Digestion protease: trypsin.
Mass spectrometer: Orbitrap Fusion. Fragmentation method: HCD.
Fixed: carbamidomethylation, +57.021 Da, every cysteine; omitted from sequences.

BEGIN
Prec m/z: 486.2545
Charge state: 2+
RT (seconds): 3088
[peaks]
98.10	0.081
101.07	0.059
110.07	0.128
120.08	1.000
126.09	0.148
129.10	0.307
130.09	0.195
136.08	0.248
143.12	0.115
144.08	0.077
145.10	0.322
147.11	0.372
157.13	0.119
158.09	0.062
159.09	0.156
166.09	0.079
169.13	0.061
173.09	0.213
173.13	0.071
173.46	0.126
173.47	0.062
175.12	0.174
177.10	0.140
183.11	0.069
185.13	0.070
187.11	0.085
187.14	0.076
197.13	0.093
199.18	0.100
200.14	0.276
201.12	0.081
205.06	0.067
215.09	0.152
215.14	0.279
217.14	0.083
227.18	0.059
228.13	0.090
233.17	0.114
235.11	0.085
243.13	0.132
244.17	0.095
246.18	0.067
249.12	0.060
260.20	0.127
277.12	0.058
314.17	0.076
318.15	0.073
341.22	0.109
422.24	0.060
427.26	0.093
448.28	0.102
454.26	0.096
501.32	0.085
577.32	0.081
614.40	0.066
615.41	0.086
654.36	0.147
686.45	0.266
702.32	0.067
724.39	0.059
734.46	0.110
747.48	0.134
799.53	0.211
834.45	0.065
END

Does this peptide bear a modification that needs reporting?
Yes - oxidation on M1.

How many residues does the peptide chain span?
8 amino acid residues.

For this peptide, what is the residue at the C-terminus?
Lysine, i.e. K.

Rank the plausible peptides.
M[Oxidation]GLFNFVK (99%)

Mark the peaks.
120.08 [imm F], 129.10 [y1-H2O], 130.09 [y1-NH3], 147.11 [y1], 205.06 [b2], 246.18 [y2], 318.15 [b3], 454.26 [prec-CH4SO++], 654.36 [y5]

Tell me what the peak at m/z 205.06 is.
The peak at m/z 205.06 is the ion b2, which here means the first 2 residues (MG), charge 1+.